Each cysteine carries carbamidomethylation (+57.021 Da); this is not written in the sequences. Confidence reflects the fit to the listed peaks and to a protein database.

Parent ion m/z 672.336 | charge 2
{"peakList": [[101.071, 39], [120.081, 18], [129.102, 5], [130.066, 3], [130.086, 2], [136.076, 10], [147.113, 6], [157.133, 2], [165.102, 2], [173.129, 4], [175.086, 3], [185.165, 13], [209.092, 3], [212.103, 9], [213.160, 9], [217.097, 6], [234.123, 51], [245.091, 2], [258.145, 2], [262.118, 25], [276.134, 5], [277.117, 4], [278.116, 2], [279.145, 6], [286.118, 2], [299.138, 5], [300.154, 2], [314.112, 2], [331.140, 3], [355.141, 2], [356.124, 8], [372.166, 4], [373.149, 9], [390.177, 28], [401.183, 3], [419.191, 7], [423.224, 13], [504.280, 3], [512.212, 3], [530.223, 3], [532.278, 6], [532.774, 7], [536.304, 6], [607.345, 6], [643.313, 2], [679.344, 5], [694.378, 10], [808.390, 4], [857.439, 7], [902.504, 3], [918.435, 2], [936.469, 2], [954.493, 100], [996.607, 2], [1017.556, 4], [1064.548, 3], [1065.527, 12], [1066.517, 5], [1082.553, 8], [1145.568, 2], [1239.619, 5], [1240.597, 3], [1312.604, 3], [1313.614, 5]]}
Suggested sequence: NFQPYSAIFEK (99%)
PTMs: none | Formula: C64H90N14O18 | Intensity explained: 74% | Backbone bonds with an ion: 8 of 10 | Residues whose order the peaks leave open: N1-F2, F9-E10
Fragment assignments:
  147.113 y1
  423.224 y3
  536.304 y4
  607.345 y5
  694.378 y6
  857.439 y7
  954.493 y8
  1082.553 y9
  262.118 b2
  390.177 b3
  129.102 y1-H2O
  130.086 y1-NH3
  258.145 y2-H2O
  1064.548 y9-H2O
  1065.527 y9-NH3
  532.774 y9-H2O^2
  245.091 b2-NH3
  372.166 b3-H2O
  373.149 b3-NH3
  234.123 a2
  276.134 FQ internal
  277.117 FE internal
  419.191 PYSA internal
  532.278 PYSAI internal
  679.344 PYSAIF internal
  101.071 Q immonium
  120.081 F immonium
  136.076 Y immonium

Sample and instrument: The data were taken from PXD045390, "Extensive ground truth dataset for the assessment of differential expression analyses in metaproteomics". Proteins were proteolysed with trypsin. Acquisition: HCD on Orbitrap Exploris 480.